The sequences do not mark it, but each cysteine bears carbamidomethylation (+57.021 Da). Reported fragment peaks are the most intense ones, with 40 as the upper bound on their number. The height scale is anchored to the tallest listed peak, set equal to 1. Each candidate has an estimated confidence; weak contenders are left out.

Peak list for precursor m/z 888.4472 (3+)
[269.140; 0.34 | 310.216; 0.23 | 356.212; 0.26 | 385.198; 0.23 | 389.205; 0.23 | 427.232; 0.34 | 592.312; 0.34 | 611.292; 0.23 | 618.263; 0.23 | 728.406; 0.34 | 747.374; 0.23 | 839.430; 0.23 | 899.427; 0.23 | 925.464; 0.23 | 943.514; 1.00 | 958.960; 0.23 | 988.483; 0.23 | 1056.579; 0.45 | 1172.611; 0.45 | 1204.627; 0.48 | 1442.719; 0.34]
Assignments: {"y7": 747.374, "y9": 943.514, "y10": 1056.579, "b6": 427.232, "b12": 925.464, "b17-18": 1442.719, "internal-PVGLED": 611.292}
Sequence: VAGAGAVGLGGDYDGVTM(+15.99)LPVGLEDVSK (confidence 60%); or something else (confidence 40%)
Precursor neutral mass: 2662.320 Da

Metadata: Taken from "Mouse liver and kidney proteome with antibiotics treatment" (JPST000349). Sampled organism(s): Mus musculus. Conditions of this sample: material: kidney. Digest: trypsin. Tandem mass spectra were obtained on TripleTOF 5600.